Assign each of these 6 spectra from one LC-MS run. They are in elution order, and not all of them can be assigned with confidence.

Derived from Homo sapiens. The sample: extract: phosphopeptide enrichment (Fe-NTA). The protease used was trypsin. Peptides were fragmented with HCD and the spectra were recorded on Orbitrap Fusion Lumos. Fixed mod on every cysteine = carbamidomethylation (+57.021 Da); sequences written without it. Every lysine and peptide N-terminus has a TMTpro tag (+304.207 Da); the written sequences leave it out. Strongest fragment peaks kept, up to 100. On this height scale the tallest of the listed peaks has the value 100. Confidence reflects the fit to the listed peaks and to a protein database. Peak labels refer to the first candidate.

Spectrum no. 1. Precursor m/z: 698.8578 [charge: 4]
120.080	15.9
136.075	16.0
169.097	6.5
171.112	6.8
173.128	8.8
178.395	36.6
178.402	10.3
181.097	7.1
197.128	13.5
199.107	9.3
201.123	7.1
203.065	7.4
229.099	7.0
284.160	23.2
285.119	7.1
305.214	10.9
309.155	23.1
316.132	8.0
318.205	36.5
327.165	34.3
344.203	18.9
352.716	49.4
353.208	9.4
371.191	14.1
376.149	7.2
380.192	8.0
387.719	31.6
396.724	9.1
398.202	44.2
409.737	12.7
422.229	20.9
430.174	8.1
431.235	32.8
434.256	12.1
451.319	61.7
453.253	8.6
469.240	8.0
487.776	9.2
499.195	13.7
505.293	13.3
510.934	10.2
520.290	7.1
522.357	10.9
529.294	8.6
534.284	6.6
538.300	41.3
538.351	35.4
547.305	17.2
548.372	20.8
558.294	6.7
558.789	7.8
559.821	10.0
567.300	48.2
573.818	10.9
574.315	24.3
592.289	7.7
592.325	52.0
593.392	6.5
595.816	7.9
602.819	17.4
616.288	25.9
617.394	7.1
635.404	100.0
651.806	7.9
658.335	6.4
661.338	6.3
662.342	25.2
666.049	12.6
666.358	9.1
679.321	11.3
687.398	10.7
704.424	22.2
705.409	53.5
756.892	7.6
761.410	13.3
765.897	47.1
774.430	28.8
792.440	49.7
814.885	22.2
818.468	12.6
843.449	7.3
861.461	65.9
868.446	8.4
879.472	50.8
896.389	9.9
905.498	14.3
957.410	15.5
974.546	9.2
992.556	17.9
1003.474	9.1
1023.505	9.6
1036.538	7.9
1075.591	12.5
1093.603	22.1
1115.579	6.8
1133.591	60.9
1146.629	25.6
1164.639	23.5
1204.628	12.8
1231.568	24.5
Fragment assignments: 451.319 [y1 +K], 538.351 [y2 +S], 635.404 [y3 +P], 318.205 [y3^2], 1003.474 [y6 +SNS[+79.9663]], 1231.568 [y8 +PM], 616.288 [y8^2], 651.806 [y9^2 +A], 814.885 [y12^2 +PTQ], 434.256 [b1 +E], 505.293 [b2 +A], 592.325 [b3 +S], 705.409 [b4 +L], 792.440 [b5 +S], 879.472 [b6 +S], 992.556 [b7 +L], 1093.603 [b8 +T], 1164.639 [b9 +A], 617.394 [y3-H2O], 704.424 [y4-H3PO4], 352.716 [y4-H3PO4^2], 818.468 [y5-H3PO4], 409.737 [y5-H3PO4^2], 905.498 [y6-H3PO4], 453.253 [y6-H3PO4^2], 1036.538 [y7-H3PO4], 1133.591 [y8-H3PO4], 567.300 [y8-H3PO4^2], 1204.628 [y9-H3PO4], 602.819 [y9-H3PO4^2], 765.897 [y12-H3PO4^2], 574.315 [b3-H2O], 687.398 [b4-H2O], 774.430 [b5-H2O], 861.461 [b6-H2O], 974.546 [b7-H2O], 1075.591 [b8-H2O], 1146.629 [b9-H2O], 169.097 [AP internal], 171.112 [PT-CO internal], 173.128 [SL-CO internal], 181.097 [PT-H2O internal], 199.107 [PT internal], 201.123 [SL internal], 229.099 [PM internal], 309.155 [PTQ-H2O internal], 316.132 [PMS internal], 327.165 [PTQ internal], 371.191 [TAPT internal], 398.202 [APTQ internal], 430.174 [PMSN internal], 305.214 [intact tag]
Candidates:
1. EASLSSLTAPTQAPMSNS[+79.9663]PSK - 99%

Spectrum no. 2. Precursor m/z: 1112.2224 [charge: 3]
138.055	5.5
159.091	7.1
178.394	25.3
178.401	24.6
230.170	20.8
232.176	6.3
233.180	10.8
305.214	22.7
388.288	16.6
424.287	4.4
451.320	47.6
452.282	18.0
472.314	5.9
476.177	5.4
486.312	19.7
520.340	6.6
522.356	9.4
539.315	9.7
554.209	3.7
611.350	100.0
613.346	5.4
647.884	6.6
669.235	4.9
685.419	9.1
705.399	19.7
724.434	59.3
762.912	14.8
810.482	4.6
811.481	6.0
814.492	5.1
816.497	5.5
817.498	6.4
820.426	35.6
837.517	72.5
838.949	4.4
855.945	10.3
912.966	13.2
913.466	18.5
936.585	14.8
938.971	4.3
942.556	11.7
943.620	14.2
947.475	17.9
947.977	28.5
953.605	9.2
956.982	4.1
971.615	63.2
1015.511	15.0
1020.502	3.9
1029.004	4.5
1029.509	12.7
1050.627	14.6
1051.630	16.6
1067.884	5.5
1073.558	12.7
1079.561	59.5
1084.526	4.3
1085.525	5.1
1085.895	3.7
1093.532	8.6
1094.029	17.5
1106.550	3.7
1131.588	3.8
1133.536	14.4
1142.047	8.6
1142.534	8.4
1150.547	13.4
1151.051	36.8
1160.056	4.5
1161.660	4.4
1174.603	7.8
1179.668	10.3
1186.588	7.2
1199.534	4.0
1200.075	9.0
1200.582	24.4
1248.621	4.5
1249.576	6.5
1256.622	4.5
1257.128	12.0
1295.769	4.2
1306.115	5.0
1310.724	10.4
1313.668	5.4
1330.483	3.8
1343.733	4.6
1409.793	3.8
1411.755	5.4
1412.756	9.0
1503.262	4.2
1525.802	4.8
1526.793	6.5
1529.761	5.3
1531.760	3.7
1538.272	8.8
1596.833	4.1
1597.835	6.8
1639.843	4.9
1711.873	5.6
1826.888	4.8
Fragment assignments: 451.320 [y1 +K], 611.350 [y2 +C], 724.434 [y3 +I], 837.517 [y4 +L], 936.585 [y5 +V], 1050.627 [y6 +N], 1179.668 [y7 +E], 452.282 [b1 +F], 539.315 [b2 +S], 971.615 [b3 +K], 486.312 [b3^2], 647.884 [b6^2 +PPE], 1409.793 [b7 +D], 705.399 [b7^2], 762.912 [b8^2 +D], 1639.843 [b9 +D], 820.426 [b9^2], 855.945 [b10^2 +A], 912.966 [b11^2 +N], 1199.534 [b15^2], 1161.660 [y7-H2O], 1411.755 [y9-H3PO4], 1525.802 [y10-H3PO4], 1596.833 [y11-H3PO4], 1711.873 [y12-H3PO4], 1826.888 [y13-H3PO4], 953.605 [b3-H2O], 947.475 [b12-H3PO4^2], 1029.004 [b13-H3PO4^2], 1093.532 [b14-H3PO4^2], 1150.547 [b15-H3PO4^2], 1200.075 [b16-H3PO4^2], 1256.622 [b17-H3PO4^2], 424.287 [a1], 943.620 [a3], 520.340 [SK internal], 554.209 [PPEDD internal], 669.235 [PPEDDD internal], 305.214 [intact tag], 913.466 [b11^2 iso1], 947.977 [b12-H3PO4^2 iso1], 1029.509 [b13-H3PO4^2 iso1], 1051.630 [y6 iso1], 1094.029 [b14-H3PO4^2 iso1], 1151.051 [b15-H3PO4^2 iso1], 1200.582 [b16-H3PO4^2 iso1], 1257.128 [b17-H3PO4^2 iso1], 1412.756 [y9-H3PO4 iso1], 1526.793 [y10-H3PO4 iso1], 1597.835 [y11-H3PO4 iso1]
Candidates:
1. FSKPPEDDDANS[+79.9663]YENVLICK as its M+1 isotope - 99%

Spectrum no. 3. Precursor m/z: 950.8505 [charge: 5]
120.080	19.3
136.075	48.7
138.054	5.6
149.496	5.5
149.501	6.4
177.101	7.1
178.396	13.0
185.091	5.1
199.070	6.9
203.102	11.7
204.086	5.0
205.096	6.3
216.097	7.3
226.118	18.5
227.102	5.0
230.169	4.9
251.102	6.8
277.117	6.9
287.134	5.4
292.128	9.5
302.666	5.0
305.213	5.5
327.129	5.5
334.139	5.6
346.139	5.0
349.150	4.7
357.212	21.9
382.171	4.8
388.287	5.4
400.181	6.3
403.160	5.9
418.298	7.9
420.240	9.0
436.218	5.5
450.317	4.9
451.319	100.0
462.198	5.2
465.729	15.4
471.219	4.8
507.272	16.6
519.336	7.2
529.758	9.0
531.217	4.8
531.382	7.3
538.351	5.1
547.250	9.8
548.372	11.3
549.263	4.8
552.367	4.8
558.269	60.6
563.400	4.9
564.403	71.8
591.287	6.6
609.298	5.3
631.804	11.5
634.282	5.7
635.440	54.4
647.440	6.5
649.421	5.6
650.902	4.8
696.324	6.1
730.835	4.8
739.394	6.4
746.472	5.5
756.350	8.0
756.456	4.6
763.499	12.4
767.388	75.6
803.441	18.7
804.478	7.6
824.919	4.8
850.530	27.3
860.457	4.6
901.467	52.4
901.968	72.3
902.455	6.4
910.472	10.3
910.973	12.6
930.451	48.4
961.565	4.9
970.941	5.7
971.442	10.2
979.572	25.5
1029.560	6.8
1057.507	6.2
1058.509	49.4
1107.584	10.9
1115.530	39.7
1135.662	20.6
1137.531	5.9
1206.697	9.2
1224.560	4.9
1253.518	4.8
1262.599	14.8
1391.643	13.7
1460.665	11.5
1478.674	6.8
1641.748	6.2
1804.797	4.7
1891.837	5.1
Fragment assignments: 451.319 [y1 +K], 564.403 [y2 +L], 635.440 [y3 +A], 763.499 [y4 +Q], 850.530 [y5 +S], 979.572 [y6 +E], 1135.662 [y8 +GV], 1206.697 [y9 +A], 803.441 [y13^2], 860.457 [y14^2 +N], 1029.560 [y18^2], 420.240 [b1 +D], 507.272 [b2 +S], 767.388 [b4 +PY], 930.451 [b5 +Y], 1058.509 [b6 +Q], 1115.530 [b7 +G], 1262.599 [b8 +F], 1391.643 [b9 +E], 1478.674 [b10 +S], 1641.748 [b11 +Y], 1804.797 [b12 +Y], 1891.837 [b13 +S], 746.472 [y4-NH3], 961.565 [y6-H2O], 1107.584 [y20-H3PO4^2], 1460.665 [b10-H2O], 739.394 [a4], 902.455 [a5], 177.101 [GF-CO internal], 185.091 [SP internal], 205.096 [GF internal], 216.097 [QS internal], 226.118 [PGA internal], 251.102 [SY internal], 277.117 [FE internal], 287.134 [AQS internal], 292.128 [YQ internal], 334.139 [GFE internal], 349.150 [YQG internal], 400.181 [PSSQ internal], 462.198 [QGFE internal], 471.219 [PSSQA internal], 547.250 [PSYAQ internal], 634.282 [PSYAQS internal], 120.080 [F immonium], 136.075 [Y immonium], 305.213 [intact tag]
Candidates:
1. DSPYYQGFESYYSPSYAQSS[+79.9663]PGALNPSSQAGVESQALK as its M+1 isotope - 65%
2. DSPYYQGFESYYSPSYAQS[+79.9663]SPGALNPSSQAGVESQALK as its M+1 isotope - 15%
3. DSPYYQGFESYYSPS[+79.9663]YAQSSPGALNPSSQAGVESQALK as its M+1 isotope - 10%
4. DSPYYQGFESYYS[+79.9663]PSYAQSSPGALNPSSQAGVESQALK as its M+1 isotope - 5%
Positional isomers that this scan does not fully resolve.

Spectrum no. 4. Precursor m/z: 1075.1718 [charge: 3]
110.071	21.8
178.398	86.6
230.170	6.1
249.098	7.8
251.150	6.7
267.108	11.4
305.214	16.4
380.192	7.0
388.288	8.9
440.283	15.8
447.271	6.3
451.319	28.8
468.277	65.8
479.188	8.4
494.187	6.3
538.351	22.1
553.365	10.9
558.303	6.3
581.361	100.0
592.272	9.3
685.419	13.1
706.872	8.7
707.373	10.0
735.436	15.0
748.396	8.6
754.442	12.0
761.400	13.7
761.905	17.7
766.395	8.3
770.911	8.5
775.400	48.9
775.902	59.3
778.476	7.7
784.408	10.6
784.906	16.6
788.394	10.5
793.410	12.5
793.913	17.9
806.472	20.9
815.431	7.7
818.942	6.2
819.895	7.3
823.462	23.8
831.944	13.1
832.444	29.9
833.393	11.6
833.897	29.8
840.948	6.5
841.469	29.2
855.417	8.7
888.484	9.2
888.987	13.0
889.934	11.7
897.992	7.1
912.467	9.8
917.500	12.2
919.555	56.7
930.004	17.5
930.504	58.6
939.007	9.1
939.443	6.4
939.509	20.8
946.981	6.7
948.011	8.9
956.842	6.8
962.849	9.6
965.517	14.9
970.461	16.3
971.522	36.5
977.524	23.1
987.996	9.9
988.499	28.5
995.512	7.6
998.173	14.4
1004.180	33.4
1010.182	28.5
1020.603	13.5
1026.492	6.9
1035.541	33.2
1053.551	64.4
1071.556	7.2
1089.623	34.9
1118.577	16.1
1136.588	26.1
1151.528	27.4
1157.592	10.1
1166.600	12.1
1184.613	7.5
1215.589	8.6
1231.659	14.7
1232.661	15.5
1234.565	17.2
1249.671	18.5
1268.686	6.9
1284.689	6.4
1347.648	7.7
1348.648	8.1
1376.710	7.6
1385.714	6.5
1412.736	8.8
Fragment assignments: 451.319 [y1 +K], 538.351 [y2 +S], 685.419 [y3 +F], 939.443 [y5 +SS[+79.9663]], 1151.528 [y7 +PD], 468.277 [b1 +Y], 581.361 [b2 +L], 735.436 [b4 +PG], 806.472 [b5 +A], 919.555 [b6 +I], 1020.603 [b7 +T], 833.393 [b12^2], 889.934 [b13^2 +I], 754.442 [y4-H3PO4], 841.469 [y5-H3PO4], 1053.551 [y7-H3PO4], 1234.565 [y8-H3PO4], 1347.648 [y9-H3PO4], 1089.623 [b8-H3PO4], 784.408 [b12-H3PO4^2], 840.948 [b13-H3PO4^2], 987.996 [b15-H3PO4^2], 440.283 [a1], 553.365 [a2], 778.476 [a5], 380.192 [EHI internal], 479.188 [ITS[+79.9663]P internal], 592.272 [PDEHI internal], 110.071 [H immonium], 305.214 [intact tag], 784.906 [b12-H3PO4^2 iso1], 1348.648 [y9-H3PO4 iso1]
Candidates:
1. YLPGAITS[+79.9663]PDEHILT[+79.9663]PDSS[+79.9663]FSK - 80%
2. YLPGAITS[+79.9663]PDEHILT[+79.9663]PDS[+79.9663]SFSK - 15%
Positional isomers that this scan does not fully resolve.

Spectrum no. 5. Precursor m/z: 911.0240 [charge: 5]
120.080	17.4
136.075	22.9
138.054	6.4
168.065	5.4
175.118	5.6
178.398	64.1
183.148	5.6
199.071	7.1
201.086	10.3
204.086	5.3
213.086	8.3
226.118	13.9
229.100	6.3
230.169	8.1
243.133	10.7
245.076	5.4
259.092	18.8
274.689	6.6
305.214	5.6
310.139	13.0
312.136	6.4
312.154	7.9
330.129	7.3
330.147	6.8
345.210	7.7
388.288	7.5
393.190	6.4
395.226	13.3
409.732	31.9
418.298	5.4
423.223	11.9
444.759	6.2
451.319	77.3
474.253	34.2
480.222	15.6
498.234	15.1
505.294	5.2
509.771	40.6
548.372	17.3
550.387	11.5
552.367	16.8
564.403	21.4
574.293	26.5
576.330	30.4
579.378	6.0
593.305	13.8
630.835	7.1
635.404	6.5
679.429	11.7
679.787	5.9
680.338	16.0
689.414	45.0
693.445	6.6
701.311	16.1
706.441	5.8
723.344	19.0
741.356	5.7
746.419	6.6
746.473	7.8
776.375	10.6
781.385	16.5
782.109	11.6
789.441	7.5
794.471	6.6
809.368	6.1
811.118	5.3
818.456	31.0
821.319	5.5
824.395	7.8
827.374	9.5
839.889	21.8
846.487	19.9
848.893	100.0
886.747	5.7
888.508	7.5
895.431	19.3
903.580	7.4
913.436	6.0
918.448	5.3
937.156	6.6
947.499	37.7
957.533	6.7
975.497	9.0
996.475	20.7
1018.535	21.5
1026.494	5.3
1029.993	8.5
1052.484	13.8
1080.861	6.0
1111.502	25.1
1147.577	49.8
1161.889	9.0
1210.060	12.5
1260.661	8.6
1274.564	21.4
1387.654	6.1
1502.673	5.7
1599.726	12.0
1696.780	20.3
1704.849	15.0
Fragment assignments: 175.118 [y1 +R], 393.190 [y3 +MS], 480.222 [y4 +S], 593.305 [y5 +L], 680.338 [y6 +S], 781.385 [y7 +T], 895.431 [y8 +N], 996.475 [y9 +T], 1111.502 [y10 +D], 1274.564 [y11 +Y], 1387.654 [y12 +L], 1502.673 [y13 +D], 1599.726 [y14 +P], 1696.780 [y15 +P], 848.893 [y15^2], 505.294 [b2 +EA], 576.330 [b3 +A], 689.414 [b4 +L], 818.456 [b5 +E], 947.499 [b6 +E], 1018.535 [b7 +A], 1147.577 [b8 +E], 1260.661 [b9 +L], 1704.849 [b13], 839.889 [y15-H2O^2], 1210.060 [y22-H3PO4^2], 201.086 [EA internal], 213.086 [DP internal], 226.118 [PQ internal], 229.100 [PM internal], 243.133 [LE internal], 259.092 [EE internal], 310.139 [PPD internal], 312.136 [PMT-H2O internal], 330.129 [EEA internal], 330.147 [PMT internal], 423.223 [PPDL internal], 701.311 [PPDLYD internal], 136.075 [Y immonium], 305.214 [intact tag]
Candidates:
1. EAALEEAELESLDPMTPGPYT[+79.9663]PQPPDLYDTNTSLSMSR as its M+1 isotope - 75%
2. EAALEEAELESLDPMT[+79.9663]PGPYTPQPPDLYDTNTSLSMSR as its M+1 isotope - 20%
Positional isomers that this scan does not fully resolve.

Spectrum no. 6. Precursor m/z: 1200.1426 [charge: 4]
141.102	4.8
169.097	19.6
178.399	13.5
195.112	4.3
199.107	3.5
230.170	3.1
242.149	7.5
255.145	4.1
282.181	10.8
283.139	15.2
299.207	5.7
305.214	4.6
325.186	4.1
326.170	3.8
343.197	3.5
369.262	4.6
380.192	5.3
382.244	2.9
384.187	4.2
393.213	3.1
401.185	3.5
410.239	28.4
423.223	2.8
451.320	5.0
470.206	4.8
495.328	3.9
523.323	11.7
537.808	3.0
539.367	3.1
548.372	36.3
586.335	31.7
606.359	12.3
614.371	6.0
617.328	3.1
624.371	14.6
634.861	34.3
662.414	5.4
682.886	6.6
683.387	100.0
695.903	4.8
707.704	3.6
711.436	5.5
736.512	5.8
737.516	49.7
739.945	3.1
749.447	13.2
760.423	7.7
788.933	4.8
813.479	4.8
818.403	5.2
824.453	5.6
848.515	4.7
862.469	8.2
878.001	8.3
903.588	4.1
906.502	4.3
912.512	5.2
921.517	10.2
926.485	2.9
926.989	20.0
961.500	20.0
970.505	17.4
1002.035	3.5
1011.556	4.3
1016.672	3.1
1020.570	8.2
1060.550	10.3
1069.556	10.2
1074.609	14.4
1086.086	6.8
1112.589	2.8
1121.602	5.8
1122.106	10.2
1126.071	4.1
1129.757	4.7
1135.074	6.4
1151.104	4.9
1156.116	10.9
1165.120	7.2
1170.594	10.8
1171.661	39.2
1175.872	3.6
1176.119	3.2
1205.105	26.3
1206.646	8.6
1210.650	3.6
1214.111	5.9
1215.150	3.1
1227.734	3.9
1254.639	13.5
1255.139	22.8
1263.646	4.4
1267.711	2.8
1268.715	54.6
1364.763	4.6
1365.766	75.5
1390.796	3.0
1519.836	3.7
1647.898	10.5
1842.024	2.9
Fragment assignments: 451.320 [y1 +K], 548.372 [y2 +P], 662.414 [y3 +N], 749.447 [y4 +S], 848.515 [y5 +V], 1074.609 [y7 +PE], 537.808 [y7^2], 1171.661 [y8 +P], 586.335 [y8^2], 1268.715 [y9 +P], 634.861 [y9^2], 1365.766 [y10 +P], 683.387 [y10^2], 1647.898 [y13 +PAN], 824.453 [y13^2], 737.516 [b1 +K], 369.262 [b1^2], 1227.734 [b5], 614.371 [b5^2], 1390.796 [b6 +Y], 695.903 [b6^2], 1519.836 [b7 +E], 760.423 [b7^2], 788.933 [b8^2 +G], 862.469 [b9^2 +F], 926.989 [b10^2 +E], 970.505 [b11^2 +S], 1069.556 [b13^2 +PT], 1135.074 [b14^2 +M], 1170.594 [b15^2 +A], 1214.111 [b16^2 +S], 1263.646 [b17^2 +V], 903.588 [b3-H3PO4], 1016.672 [b4-H3PO4], 1129.757 [b5-H3PO4], 711.436 [b7-H3PO4^2], 739.945 [b8-H3PO4^2], 813.479 [b9-H3PO4^2], 878.001 [b10-H3PO4^2], 1842.024 [b11-H3PO4], 921.517 [b11-H3PO4^2], 961.500 [b11-H2O^2], 1020.570 [b13-H3PO4^2], 1060.550 [b13-H2O^2], 1086.086 [b14-H3PO4^2], 1126.071 [b14-H2O^2], 1121.602 [b15-H3PO4^2], 1165.120 [b16-H3PO4^2], 1205.105 [b16-H2O^2], 1254.639 [b17-H2O^2], 1255.139 [b17-NH3^2], 141.102 [PA-CO internal], 169.097 [PA internal], 195.112 [PP internal], 199.107 [PT internal], 242.149 [LQ internal], 282.181 [PAL internal], 283.139 [PAN internal], 325.186 [QLT-H2O internal], 326.170 [PEV internal], 343.197 [QLT internal], 380.192 [PANP internal], 384.187 [TPAN internal], 401.185 [PTMA internal], 410.239 [PALQ internal], 423.223 [PPEV internal], 523.323 [PALQL internal], 617.328 [PPPPEV internal], 624.371 [PALQLT internal], 305.214 [intact tag], 1122.106 [b15-H3PO4^2 iso1]
Candidates:
1. KPS[+79.9663]LLYEGFESPTMASVPALQLTPANPPPPEVSNPK as its M+1 isotope - 98%